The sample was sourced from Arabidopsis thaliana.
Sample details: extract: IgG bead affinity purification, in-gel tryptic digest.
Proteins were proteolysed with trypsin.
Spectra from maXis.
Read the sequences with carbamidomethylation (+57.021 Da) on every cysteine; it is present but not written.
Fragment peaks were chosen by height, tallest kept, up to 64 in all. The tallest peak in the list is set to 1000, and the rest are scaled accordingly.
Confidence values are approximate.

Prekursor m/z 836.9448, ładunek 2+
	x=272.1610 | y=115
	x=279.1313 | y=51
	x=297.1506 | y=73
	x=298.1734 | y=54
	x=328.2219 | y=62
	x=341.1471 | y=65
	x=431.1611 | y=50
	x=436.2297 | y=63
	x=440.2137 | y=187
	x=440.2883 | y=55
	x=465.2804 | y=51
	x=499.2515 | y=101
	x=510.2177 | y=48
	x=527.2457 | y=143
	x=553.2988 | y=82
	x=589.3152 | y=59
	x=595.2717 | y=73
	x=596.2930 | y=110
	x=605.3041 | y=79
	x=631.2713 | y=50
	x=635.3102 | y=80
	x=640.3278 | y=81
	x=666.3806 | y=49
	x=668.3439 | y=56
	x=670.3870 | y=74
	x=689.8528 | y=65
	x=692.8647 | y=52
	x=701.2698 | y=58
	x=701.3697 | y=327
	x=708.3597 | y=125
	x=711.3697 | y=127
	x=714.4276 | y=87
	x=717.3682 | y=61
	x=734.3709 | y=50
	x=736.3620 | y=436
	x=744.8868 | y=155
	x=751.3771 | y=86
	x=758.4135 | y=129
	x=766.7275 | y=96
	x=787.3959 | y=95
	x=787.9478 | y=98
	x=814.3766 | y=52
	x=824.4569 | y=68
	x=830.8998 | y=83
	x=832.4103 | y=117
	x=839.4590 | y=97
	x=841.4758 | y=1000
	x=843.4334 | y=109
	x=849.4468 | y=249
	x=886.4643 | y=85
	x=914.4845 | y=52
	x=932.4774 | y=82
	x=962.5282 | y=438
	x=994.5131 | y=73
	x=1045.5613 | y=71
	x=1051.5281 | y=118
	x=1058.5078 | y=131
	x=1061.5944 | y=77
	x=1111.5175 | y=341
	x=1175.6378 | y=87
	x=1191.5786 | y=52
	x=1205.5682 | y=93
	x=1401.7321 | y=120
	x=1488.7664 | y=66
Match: AISPENVLITSAGSWK (99%)
Molecular formula: C75H121N19O24; Calculated monoisotopic mass: 1671.8832 Da; Mass error: -4.9 ppm; Share of listed intensity explained: 41%; Cleavages seen: 8 of 15; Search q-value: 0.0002; Residues the ladder does not order: A1-I2, P4-E5, S11-K16
Peaks accounted for: {"b3": 272.1610, "int(ISP)": 298.1734, "int(LIT)": 328.2219, "int(PEN)": 341.1471, "int(PENV)": 440.2137, "int(NVLI)": 440.2883, "int(PENVL)": 553.2988, "b6-NH3": 595.2717, "y6": 635.3102, "int(PENVLI)": 666.3806, "y13-NH3(2+)": 692.8647, "y13(2+)": 701.3697, "b7": 711.3697, "y7": 736.3620, "y14(2+)": 744.8868, "b8": 824.4569, "y8-NH3": 832.4103, "y8": 849.4468, "y9": 962.5282, "y10": 1061.5944, "y11": 1175.6378, "y13": 1401.7321, "y14": 1488.7664}